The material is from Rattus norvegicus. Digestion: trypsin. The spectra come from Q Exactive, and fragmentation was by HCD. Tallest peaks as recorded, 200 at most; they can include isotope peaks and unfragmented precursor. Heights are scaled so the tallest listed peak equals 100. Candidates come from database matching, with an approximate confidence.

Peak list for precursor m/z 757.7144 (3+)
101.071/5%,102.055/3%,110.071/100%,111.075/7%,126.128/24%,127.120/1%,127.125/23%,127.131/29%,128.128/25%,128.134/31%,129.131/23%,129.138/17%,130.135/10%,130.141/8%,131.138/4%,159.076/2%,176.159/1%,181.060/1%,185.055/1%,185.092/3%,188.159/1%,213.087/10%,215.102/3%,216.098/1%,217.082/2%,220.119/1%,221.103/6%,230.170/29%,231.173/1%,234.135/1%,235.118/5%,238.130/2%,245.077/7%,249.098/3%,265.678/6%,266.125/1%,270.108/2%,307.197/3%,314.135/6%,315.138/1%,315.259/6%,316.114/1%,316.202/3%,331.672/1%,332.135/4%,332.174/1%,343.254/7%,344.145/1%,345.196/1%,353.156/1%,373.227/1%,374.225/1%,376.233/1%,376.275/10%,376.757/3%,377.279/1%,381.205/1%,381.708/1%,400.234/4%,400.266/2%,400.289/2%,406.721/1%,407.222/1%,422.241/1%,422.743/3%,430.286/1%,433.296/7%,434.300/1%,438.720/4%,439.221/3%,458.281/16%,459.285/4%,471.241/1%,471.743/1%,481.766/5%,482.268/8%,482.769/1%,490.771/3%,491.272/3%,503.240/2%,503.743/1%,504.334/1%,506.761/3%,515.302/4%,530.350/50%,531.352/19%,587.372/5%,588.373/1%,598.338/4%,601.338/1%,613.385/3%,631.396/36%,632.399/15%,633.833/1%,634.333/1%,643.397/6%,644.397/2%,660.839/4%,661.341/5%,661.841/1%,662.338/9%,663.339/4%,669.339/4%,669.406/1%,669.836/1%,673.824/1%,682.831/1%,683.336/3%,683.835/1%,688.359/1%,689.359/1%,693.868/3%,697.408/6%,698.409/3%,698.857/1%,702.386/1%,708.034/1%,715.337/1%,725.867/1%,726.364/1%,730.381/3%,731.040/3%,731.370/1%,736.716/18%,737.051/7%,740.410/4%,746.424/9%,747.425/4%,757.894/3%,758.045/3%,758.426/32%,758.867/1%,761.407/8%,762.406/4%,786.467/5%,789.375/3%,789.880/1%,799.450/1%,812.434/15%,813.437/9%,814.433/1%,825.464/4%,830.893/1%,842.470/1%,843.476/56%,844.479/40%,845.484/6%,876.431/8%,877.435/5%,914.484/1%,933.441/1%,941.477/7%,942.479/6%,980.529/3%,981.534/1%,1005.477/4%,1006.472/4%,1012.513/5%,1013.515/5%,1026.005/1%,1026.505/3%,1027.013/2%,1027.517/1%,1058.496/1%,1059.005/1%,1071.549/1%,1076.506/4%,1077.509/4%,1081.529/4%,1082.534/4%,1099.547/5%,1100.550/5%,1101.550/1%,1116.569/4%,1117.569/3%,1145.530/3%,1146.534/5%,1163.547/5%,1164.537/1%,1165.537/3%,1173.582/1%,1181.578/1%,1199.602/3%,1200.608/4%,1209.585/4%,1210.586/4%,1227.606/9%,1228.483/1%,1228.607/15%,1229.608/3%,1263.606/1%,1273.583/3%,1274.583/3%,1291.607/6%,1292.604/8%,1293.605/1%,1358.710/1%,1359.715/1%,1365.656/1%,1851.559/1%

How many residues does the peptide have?
It has 17 residues.

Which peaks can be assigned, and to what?
| m/z | ion |
|---|---|
| 101.071 | imm Q |
| 102.055 | imm E |
| 110.071 | imm H |
| 111.075 | imm H isotope |
| 126.128 | tag reporter |
| 127.120 | tag reporter |
| 127.125 | tag reporter |
| 127.131 | tag reporter |
| 128.128 | tag reporter |
| 128.134 | tag reporter |
| 129.131 | tag reporter |
| 129.138 | tag reporter |
| 130.135 | tag reporter |
| 130.141 | tag reporter |
| 131.138 | tag reporter |
| 159.076 | internal AS |
| 185.092 | internal PD-CO |
| 213.087 | internal PD |
| 215.102 | internal VD |
| 216.098 | internal SQ |
| 217.082 | internal DT |
| 230.170 | cleaved tag |
| 231.173 | cleaved tag isotope |
| 235.118 | internal HP |
| 238.130 | internal QH-CO |
| 245.077 | internal DE |
| 265.678 | y3 2+ |
| 266.125 | internal QH |
| 307.197 | y4-H2O 2+ |
| 314.135 | internal PDT |
| 315.138 | internal PDT isotope |
| 315.259 | a1 |
| 316.114 | internal DEA |
| 316.202 | y4 2+ |
| 343.254 | b1 |
| 344.145 | internal VDE |
| 353.156 | internal SQH |
| 376.275 | y1 |
| 377.279 | y1 isotope |
| 422.241 | y6 2+ |
| 430.286 | a2 |
| 433.296 | y2 |
| 434.300 | y2 isotope |
| 458.281 | b2 |
| 459.285 | b2 isotope |
| 481.766 | y7-H2O 2+ |
| 490.771 | y7 2+ |
| 491.272 | y7 2+ isotope |
| 515.302 | b3 |
| 530.350 | y3 |
| 531.352 | y3 isotope |
| 598.338 | b4-CH4SO |
| 613.385 | y4-H2O |
| 631.396 | y4 |
| 632.399 | y4 isotope |
| 633.833 | y10 2+ |
| 634.333 | y10 2+ isotope |
| 662.338 | b4 |
| 663.339 | b4 isotope |
| 697.408 | b5-CH4SO |
| 698.409 | b5-CH4SO isotope |
| 746.424 | y5 |
| 747.425 | y5 isotope |
| 761.407 | b5 |
| 762.406 | b5 isotope |
| 812.434 | b6-CH4SO |
| 813.437 | b6-CH4SO isotope |
| 814.433 | b6-CH4SO 2nd isotope |
| 825.464 | y6-H2O |
| 843.476 | y6 |
| 844.479 | y6 isotope |
| 845.484 | y6 2nd isotope |
| 876.431 | b6 |
| 877.435 | b6 isotope |
| 941.477 | b7-CH4SO |
| 942.479 | b7-CH4SO isotope |
| 980.529 | y7 |
| 981.534 | y7 isotope |
| 1005.477 | b7 |
| 1006.472 | b7 isotope |
| 1012.513 | b8-CH4SO |
| 1013.515 | b8-CH4SO isotope |
| 1058.496 | b8-H2O |
| 1076.506 | b8 |
| 1077.509 | b8 isotope |
| 1099.547 | b9-CH4SO |
| 1100.550 | b9-CH4SO isotope |
| 1101.550 | b9-CH4SO 2nd isotope |
| 1145.530 | b9-H2O |
| 1163.547 | b9 |
| 1227.606 | b10-CH4SO |
| 1263.606 | a10 |
| 1273.583 | b10-H2O |
| 1274.583 | b10-NH3 |
| 1291.607 | b10 |
| 1292.604 | b10 isotope |
| 1293.605 | b10 2nd isotope |

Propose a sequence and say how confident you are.
(tmt)-IDGM(ox)VDEASQHPDTPGK(tmt)
Confidence: very high, 99%

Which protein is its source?
RNA pseudouridine synthase domain containing 2 (Rpusd2, D4ACD4), residues 492 to 508.

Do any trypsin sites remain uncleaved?
None.

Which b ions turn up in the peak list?
b1, b2, b3, b4, b5, b6, b7, b8, b9 and b10.

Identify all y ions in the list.
y1, y2, y3, y4, y5, y6, y7 and y10.